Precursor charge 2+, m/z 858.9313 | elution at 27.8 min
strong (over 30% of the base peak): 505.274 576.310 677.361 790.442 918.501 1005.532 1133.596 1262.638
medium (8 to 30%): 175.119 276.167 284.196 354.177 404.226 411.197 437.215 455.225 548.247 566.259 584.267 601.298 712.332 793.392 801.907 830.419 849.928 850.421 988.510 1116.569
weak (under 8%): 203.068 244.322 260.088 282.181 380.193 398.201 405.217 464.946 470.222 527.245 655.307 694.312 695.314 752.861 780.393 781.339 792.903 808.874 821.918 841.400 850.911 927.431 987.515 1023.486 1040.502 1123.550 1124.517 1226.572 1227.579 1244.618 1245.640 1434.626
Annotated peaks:
m/z 175.119: y1
m/z 276.167: y2
m/z 404.226: y3
m/z 505.274: y4
m/z 576.310: y5
m/z 677.361: y6
m/z 790.442: y7
m/z 918.501: y8
m/z 1005.532: y9
m/z 1133.596: y10
m/z 1262.638: y11
m/z 455.225: b3
m/z 584.267: b4
m/z 712.332: b5
m/z 1040.502: b8
m/z 987.515: y9-H2O
m/z 988.510: y9-NH3
m/z 1116.569: y10-NH3
m/z 1244.618: y11-H2O
m/z 437.215: b3-H2O
m/z 566.259: b4-H2O
m/z 694.312: b5-H2O
m/z 1123.550: b9-H2O
m/z 1124.517: b9-NH3
m/z 849.928: parent-H2O^2
m/z 850.421: parent-NH3^2
m/z 601.298: internal-TK(+114.04)EQ
Hits:
  (-17.03)-QTK(+114.04)EQSQLTATQTR (99%)
Modified residues: cyclisation to pyroglutamate on the N-terminus and a diglycine remnant of ubiquitin on K3
Precursor error: +2.4 ppm
From protein: Pre-mRNA-processing-splicing factor 8 (PRPF8, Q6P2Q9)
Protein's organism: Homo sapiens
Order taken from the database: Q1-K3

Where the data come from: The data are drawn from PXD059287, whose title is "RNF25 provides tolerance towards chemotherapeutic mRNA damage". Sampled organism(s): Homo sapiens. Enzyme: trypsin. Fragmentation by HCD; spectra measured on Q Exactive Plus.